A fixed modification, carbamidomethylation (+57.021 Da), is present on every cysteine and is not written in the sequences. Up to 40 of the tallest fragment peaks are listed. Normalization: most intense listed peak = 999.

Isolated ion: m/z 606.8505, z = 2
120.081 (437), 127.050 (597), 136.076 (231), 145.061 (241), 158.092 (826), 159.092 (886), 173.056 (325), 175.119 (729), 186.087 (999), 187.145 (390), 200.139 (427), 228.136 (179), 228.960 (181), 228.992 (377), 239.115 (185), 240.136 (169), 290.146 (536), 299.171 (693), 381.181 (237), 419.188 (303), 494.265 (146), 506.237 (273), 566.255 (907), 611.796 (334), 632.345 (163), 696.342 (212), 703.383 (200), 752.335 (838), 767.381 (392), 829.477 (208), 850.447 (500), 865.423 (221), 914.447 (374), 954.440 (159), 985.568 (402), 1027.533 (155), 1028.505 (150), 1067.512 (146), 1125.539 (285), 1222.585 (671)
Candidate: NLGVDVVLVER
Estimated confidence: fairly high
Mass error: -0.8 ppm | Stretches of unproven order: N1-L2, G3-V4, D5-E10
Peak assignments: y1-17 158.092 | y1 175.119 | a2 200.139 | b2 228.136 | y7 829.477 | y9 985.568

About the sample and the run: Conditions of this sample: organism: Metallosphaera javensis; material: whole cells; treatment: none (host monoculture). Proteolysis: trypsin. Acquisition details: instrument Orbitrap Exploris 480, fragmentation HCD.